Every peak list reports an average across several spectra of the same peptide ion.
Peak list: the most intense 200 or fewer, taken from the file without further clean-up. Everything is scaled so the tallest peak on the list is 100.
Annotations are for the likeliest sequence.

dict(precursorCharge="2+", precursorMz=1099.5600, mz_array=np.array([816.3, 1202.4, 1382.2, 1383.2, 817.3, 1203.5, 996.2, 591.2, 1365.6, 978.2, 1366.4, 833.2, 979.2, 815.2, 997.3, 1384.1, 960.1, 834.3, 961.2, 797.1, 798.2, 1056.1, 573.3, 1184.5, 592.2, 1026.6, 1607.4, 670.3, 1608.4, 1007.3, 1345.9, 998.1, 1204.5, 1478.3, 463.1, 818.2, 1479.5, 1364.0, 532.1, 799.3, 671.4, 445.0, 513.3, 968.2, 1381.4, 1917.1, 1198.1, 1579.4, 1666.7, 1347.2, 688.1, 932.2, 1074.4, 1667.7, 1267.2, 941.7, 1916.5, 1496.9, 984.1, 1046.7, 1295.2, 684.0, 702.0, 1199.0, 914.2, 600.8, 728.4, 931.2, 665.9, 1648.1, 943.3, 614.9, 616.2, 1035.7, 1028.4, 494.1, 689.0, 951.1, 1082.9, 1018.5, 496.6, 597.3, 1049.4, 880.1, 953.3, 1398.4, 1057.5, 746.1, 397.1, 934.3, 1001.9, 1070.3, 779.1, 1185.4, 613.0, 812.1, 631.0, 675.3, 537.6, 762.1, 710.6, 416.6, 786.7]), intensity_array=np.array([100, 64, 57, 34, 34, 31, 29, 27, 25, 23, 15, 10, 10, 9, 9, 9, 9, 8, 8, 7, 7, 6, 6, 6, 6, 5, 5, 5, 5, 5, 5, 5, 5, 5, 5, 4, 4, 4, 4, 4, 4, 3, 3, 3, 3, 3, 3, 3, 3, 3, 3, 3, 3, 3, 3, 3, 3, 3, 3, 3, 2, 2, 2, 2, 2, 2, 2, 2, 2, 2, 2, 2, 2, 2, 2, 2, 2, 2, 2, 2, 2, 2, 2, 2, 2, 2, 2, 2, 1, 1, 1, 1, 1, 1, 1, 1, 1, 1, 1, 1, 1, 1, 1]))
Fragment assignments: 397.1 [y3+ +HLK], 494.1 [y4+ +P], 591.2 [y5+ +P], 816.3 [y7+ +PK], 931.2 [y8+ +D], 1202.4 [y11+ +PSS], 1365.6 [y12+ +Y], 1666.7 [y15+ +STL], 1007.3 [y18++ +PSY], 1056.1 [y19++ +P], 532.1 [b5+], 833.2 [b8+ +STL], 996.2 [b9+ +Y], 1382.2 [b13+], 1607.4 [b15+ +PK], 573.3 [y5-H2O+], 1184.5 [y11-H2O+], 815.2 [b8-H2O+], 978.2 [b9-H2O+], 968.2 [a9+], 592.2 [y5+ isotope], 817.3 [y7+ isotope], 979.2 [b9-H2O+ isotope], 997.3 [b9+ isotope], 1203.5 [y11+ isotope], 1366.4 [y12+ isotope], 1383.2 [b13+ isotope], 1608.4 [b15+ isotope], 1667.7 [y15+ isotope]
Call: SPPSYSTLYPSSDPKPPHLK (prob. 0.99)
Mods: none; Calculated monoisotopic mass: 2197.1055 Da; Share of listed intensity explained: 71%; Bonds covered: 10 of 19; Taxon: Rattus norvegicus; Stretches of unproven order: P3-Y5, S6-L8, P10-S12, P14-K15, H18-K20

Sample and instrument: Organism of origin: Rattus norvegicus. Peptide fragmentation: CID. Expect fragment mass errors of up to 0.5 m/z.